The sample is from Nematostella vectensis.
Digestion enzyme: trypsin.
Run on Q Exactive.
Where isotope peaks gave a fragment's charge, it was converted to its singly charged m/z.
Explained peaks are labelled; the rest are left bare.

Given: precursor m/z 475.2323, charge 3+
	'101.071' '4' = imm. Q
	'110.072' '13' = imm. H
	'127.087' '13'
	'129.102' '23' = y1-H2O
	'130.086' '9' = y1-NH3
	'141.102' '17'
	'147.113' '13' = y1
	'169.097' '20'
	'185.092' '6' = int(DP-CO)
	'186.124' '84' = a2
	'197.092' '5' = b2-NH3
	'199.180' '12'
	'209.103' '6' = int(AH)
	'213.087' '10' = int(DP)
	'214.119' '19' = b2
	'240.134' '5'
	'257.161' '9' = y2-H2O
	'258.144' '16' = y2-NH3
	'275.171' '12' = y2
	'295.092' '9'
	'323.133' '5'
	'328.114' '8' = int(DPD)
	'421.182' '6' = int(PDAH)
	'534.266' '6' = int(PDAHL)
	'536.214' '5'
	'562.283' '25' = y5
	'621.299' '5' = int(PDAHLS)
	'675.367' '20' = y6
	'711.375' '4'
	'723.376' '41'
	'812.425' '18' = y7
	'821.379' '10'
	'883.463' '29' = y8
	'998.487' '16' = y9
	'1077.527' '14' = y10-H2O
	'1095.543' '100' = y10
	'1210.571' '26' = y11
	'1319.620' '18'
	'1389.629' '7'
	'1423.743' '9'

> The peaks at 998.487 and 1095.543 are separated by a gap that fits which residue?
Measured gap 97.056 versus residue mass 97.053: a match to proline (P).

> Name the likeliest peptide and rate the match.
NVDPDAHLSAEQK
P(correct): 99%

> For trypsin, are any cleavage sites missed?
None.

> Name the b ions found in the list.
b2.

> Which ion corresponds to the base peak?
m/z 1095.543 is assigned as y10, that is, the last 10 residues (PDAHLSAEQK), charge 1+.